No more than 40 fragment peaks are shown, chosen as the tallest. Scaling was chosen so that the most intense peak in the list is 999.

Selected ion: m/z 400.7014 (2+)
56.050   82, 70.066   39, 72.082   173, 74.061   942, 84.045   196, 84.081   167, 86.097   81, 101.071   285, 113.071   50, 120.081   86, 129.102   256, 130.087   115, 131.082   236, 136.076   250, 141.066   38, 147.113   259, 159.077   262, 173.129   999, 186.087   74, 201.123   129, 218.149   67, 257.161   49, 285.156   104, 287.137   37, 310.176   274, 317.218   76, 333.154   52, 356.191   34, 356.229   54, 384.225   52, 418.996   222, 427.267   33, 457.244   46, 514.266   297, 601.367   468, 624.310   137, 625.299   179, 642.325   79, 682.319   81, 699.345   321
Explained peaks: y1+ +K (147.113), y2+ +Y (310.176), y3+ +F (457.244), y4+ +G (514.266), y5+ +Q (642.325), y6+ +G (699.345), b2+ +TG (159.077), b3+ +Q (287.137), y1-H2O+ (129.102), y1-NH3+ (130.087), y5-NH3+ (625.299), y6-NH3+ (682.319), b2-H2O+ (141.066), a1+ (74.061), a2+ (131.082), internal GQ (186.087), internal QGF (333.154), Q-NH3 immonium (84.045), K-NH3 immonium (84.081), Q immonium (101.071), F immonium (120.081), Y immonium (136.076)
Proposed peptide: TGQGFYK [0.99]
Calculated monoisotopic mass: 799.3865 Da
Error: +2.2 ppm
Matched intensity: 61%
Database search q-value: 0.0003
Residues whose order the peaks leave open: none

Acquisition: The specimen is from Flavobacterium johnsoniae. Conditions of this sample: strain: CJ1827 (streptomycin-resistant derivative of ATCC 17061); material: cell lysate; medium: Casitone Yeast Extract (CYE); extract: anti-GFP co-immunoprecipitation after DSSO cross-linking. Digested with trypsin. The instrument in this experiment was Q Exactive Plus. Fragment peaks have been charge-reduced to 1+ wherever their charge could be determined.